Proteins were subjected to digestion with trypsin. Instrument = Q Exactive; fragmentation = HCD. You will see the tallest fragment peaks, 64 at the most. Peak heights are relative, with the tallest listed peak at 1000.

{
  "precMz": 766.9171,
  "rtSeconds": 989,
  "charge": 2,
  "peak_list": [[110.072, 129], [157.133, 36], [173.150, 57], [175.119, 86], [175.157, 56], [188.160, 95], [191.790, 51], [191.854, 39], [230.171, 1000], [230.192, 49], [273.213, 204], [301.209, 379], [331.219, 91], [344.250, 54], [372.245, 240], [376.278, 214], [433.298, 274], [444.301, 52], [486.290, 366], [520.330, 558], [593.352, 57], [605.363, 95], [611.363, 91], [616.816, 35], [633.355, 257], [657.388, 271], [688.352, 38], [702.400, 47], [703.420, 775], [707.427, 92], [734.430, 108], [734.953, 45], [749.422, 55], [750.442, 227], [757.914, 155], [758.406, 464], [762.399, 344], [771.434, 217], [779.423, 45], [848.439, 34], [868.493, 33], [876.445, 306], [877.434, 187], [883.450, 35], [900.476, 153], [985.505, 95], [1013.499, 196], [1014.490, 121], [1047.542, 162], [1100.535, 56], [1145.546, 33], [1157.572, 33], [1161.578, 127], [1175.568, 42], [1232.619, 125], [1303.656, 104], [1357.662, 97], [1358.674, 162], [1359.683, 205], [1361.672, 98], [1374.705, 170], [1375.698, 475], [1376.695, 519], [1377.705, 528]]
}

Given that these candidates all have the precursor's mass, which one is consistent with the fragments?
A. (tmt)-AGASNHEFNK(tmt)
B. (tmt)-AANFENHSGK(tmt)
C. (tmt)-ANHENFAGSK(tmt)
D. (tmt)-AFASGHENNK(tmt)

Choose B, (tmt)-AANFENHSGK(tmt).

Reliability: 99%
Ion assignments: 376.278 (y_1); 433.298 (y_2); 520.330 (y_3); 657.388 (y_4); 771.434 (y_5); 900.476 (y_6); 1047.542 (y_7); 1161.578 (y_8); 1232.619 (y_9); 616.816 (y_9(2+)); 301.209 (b_1); 372.245 (b_2); 486.290 (b_3); 633.355 (b_4); 762.399 (b_5); 876.445 (b_6); 1013.499 (b_7); 1100.535 (b_8); 883.450 (y_6-17); 273.213 (a_1); 344.250 (a_2); 605.363 (a_4); 985.505 (a_7); 757.914 (prec-18(2+)); 758.406 (prec-17(2+)); 110.072 (immonium H); 230.171 (cleaved tag)